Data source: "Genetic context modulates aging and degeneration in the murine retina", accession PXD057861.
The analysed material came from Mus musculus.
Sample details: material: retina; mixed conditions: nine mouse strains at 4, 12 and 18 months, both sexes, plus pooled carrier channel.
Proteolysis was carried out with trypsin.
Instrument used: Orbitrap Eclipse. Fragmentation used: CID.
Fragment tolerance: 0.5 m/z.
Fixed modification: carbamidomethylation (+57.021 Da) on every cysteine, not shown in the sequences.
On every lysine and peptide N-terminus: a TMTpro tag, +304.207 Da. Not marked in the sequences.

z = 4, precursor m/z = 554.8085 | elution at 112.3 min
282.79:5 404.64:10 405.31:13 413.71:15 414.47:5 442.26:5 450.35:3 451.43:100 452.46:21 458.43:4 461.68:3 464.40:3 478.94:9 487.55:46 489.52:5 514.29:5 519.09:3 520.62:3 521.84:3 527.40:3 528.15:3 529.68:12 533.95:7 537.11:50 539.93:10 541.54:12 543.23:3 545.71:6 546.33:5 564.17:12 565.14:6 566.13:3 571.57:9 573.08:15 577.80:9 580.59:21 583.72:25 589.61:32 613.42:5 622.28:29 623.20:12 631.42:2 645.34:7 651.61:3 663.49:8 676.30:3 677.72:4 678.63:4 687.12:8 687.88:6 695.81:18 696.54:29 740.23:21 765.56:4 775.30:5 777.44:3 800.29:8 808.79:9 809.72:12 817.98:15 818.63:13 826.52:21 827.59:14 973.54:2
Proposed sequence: AISSYFVSTMSSSIK (0.99)
Bond coverage: 10 of 14
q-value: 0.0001
Protein's organism: Mus musculus
Stretches of unproven order: A1-I2, M10-S11, S13-I14
Marked peaks: 451.43 y1, 651.61 y3, 478.94 y6^2+, 529.68 y7^2+, 573.08 y8^2+, 695.81 y10^2+, 777.44 y11^2+, 489.52 b2, 663.49 b4, 826.52 b5, 973.54 b6, 487.55 b6^2+, 537.11 b7^2+, 580.59 b8^2+, 740.23 b11^2+, 571.57 b8-H2O^2+, 817.98 b13-H2O^2+, 452.46 y1 isotope, 827.59 b5 isotope